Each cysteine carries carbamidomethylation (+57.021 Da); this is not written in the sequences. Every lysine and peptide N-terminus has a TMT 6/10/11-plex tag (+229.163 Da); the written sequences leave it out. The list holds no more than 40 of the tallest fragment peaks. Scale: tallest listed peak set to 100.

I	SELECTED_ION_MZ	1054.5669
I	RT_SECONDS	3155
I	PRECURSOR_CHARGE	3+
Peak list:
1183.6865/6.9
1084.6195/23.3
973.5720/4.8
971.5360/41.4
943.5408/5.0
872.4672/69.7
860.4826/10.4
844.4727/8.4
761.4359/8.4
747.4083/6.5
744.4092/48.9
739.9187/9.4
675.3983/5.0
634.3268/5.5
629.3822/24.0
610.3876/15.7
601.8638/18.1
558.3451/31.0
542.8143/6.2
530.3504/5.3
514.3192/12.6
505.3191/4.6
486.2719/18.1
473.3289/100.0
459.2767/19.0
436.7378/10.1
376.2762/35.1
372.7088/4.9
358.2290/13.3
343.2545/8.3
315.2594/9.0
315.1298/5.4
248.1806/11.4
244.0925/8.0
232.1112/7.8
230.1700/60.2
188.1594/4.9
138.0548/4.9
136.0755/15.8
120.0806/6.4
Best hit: QTVADQVLVGSYCVFSNQGGLVHPK, 99%
Monoisotopic mass: 3160.6745 Da | Precursor mass error: +1.4 ppm | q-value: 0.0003 | Organism: Rattus norvegicus | Precursor neutral mass: 3160.679 Da
Assigned peaks:
376.28: y1
473.33: y2
610.39: y3
358.23: b1
459.28: b2
558.35: b3
629.38: b4
744.41: b5
872.47: b6
971.54: b7
1084.62: b8
1183.69: b9
530.35: a3
844.47: a6
943.54: a7
244.09: int(DQ)
315.13: int(ADQ)
120.08: F immonium
136.08: Y immonium
230.17: intact tag

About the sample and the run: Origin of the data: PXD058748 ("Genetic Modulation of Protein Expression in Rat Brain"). The sample was obtained from Rattus norvegicus. Recorded for this sample: material: whole brain. Proteolysis: trypsin. Setup: Orbitrap Fusion, HCD.